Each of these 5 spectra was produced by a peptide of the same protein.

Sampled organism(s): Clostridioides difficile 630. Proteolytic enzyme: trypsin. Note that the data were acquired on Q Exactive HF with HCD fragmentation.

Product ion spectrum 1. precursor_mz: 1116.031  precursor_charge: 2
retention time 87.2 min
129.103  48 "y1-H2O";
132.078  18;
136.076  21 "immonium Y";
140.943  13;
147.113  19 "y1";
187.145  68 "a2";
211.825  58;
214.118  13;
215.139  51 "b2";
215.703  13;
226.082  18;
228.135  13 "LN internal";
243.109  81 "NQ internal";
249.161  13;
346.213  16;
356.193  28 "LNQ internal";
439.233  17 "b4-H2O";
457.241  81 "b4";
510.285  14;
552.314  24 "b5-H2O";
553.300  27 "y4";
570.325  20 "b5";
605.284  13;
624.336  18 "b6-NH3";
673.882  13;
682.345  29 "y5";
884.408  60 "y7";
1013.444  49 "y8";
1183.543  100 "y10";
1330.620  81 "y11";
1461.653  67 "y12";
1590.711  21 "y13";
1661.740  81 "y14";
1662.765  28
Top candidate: TLNQLAEMFGIESDEKYDK, probability 99%

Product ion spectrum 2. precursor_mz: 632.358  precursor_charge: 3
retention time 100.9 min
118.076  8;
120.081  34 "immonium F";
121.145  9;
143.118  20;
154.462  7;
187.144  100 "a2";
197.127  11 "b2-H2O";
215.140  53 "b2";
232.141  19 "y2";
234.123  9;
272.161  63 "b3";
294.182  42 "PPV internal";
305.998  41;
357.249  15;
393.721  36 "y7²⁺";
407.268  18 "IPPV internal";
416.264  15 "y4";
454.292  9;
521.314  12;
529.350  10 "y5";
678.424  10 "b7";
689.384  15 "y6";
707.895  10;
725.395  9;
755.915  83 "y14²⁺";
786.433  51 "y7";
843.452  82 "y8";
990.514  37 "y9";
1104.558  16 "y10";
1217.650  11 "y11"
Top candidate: TLGIPPVLNFGPC[Carbamidomethyl]LAIGR, probability 99%

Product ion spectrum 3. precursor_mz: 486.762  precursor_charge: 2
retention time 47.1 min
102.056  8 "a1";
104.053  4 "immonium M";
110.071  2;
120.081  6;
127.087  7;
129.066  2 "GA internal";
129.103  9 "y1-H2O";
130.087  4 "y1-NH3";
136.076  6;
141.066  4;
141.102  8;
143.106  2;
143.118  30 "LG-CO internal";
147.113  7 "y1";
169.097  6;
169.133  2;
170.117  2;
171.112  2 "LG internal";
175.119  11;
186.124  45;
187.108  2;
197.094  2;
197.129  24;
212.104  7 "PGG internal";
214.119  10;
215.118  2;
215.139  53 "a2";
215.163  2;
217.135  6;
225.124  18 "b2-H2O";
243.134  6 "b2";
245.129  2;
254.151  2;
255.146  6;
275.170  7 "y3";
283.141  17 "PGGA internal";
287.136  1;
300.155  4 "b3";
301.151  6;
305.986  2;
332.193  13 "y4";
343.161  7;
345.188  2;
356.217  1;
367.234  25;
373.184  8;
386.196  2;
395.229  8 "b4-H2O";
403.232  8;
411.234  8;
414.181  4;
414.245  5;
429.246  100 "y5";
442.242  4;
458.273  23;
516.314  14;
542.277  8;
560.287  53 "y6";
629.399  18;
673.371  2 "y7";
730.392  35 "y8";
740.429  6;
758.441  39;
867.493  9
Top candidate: ELGIMPGGAK, probability 99%

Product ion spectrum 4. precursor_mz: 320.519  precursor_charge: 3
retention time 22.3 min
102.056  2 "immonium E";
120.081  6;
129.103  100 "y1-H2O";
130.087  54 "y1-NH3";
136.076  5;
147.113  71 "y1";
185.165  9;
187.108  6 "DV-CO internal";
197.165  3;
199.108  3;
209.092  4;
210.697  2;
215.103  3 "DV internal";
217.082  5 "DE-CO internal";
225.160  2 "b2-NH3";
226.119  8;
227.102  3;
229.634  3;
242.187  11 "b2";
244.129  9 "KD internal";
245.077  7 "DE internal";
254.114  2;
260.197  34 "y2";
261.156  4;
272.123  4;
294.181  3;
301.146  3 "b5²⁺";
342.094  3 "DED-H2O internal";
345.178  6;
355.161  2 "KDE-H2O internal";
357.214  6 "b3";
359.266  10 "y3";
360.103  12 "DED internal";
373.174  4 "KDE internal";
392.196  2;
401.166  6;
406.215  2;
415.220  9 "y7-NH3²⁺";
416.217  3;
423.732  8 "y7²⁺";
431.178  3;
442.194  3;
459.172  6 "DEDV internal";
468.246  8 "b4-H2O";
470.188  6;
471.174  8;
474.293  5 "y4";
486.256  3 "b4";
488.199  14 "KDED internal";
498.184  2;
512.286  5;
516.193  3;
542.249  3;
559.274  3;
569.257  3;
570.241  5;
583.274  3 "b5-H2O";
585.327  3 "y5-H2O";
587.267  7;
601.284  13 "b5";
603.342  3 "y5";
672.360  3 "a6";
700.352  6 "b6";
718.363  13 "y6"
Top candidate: LKDEDVIK, probability 99%

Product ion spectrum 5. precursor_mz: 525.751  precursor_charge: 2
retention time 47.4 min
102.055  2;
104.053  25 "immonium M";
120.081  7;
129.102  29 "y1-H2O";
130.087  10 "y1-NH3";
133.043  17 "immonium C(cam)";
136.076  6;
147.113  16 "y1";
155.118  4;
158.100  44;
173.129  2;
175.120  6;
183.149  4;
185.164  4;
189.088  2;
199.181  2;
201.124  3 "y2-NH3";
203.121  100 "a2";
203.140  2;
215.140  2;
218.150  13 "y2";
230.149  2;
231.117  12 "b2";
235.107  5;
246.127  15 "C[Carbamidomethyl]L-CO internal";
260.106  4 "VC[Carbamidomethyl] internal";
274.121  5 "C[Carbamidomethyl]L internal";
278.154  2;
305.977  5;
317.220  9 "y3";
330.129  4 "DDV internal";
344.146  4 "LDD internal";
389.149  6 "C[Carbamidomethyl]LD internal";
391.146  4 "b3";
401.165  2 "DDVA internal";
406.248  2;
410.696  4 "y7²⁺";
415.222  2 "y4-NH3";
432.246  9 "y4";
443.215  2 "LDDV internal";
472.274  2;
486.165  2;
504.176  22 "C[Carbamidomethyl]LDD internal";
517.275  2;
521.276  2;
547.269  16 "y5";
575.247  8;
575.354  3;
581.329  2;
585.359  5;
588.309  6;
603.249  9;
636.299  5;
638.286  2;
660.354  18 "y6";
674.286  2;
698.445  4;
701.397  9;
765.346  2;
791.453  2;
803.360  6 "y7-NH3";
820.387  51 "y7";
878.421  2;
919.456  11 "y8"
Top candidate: MVC[Carbamidomethyl]LDDVAK, probability 99%
Further peaks fit a co-eluting peptide: TKELIILEDDMKK (3+, m/z 525.96): 230.149 (b2); 406.248 (y3); 472.274 (b4); 521.276 (y4); 585.359 (b5); 636.299 (y5); 698.445 (b6); 765.346 (y6)

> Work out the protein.
Carbon monoxide dehydrogenase (cooS, Q18CR1).

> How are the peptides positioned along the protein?
TLNQLAEMFGIESDEKYDK (116-134), ELGIMPGGAK (171-180), LKDEDVIK (267-274), MVCLDDVAK (351-359), TLGIPPVLNFGPCLAIGR (506-523).

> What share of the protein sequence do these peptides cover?
The protein has 633 residues and they cover 64 of them (10%).